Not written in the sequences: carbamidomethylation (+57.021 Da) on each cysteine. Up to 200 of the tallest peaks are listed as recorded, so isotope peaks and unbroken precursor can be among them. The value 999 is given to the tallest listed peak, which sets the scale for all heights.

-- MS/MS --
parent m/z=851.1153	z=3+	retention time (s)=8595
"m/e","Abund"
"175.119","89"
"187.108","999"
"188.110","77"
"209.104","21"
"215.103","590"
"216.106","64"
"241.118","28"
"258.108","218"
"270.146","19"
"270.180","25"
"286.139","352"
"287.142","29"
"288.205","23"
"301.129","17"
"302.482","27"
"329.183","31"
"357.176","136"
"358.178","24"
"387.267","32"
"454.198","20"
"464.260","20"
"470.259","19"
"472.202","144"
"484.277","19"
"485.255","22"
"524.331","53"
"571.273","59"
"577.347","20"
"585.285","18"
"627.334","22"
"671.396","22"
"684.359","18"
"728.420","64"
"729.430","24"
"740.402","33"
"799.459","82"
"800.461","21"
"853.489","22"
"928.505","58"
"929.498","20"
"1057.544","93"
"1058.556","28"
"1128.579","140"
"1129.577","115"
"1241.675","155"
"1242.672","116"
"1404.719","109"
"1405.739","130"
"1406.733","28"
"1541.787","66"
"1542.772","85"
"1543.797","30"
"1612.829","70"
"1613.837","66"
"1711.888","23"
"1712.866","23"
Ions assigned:
ion	m/z
y1	175.12
a2	187.11
a2+i	188.11
AH internal	209.10
b2	215.10
b2+i	216.11
AAD internal	258.11
VLG internal	270.18
b3	286.14
b3+i	287.14
y2	288.21
HY internal	301.13
a4	329.18
b4	357.18
b4+i	358.18
y3	387.27
b5-18	454.20
b5	472.20
y4	524.33
b6	571.27
y5	671.40
b7	684.36
y6	728.42
y6+i	729.43
y7	799.46
y7+i	800.46
y8	928.51
y9	1057.54
y9+i	1058.56
y10	1128.58
y10+i	1129.58
y11	1241.68
y11+i	1242.67
y12	1404.72
b14-18	1405.74
b14-18+i	1406.73
y13	1541.79
y14	1612.83
y14+i	1613.84
y15	1711.89
Top hit: DVAADVLGVVAHYLAEEAGFHVLR
P(correct): 99%
Mods: none
Molecular formula: C116H179N31O34
Calculated mass: 2550.3231 Da
Explained intensity: 91%
Cleavages seen: 21 of 23
Observed mass: 2550.324 Da

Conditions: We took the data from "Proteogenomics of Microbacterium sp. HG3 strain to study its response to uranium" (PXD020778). Species of origin: Microbacterium sp. Experimental condition: strain: HG3. The proteins were cleaved with trypsin. Source instrument: Q Exactive HF.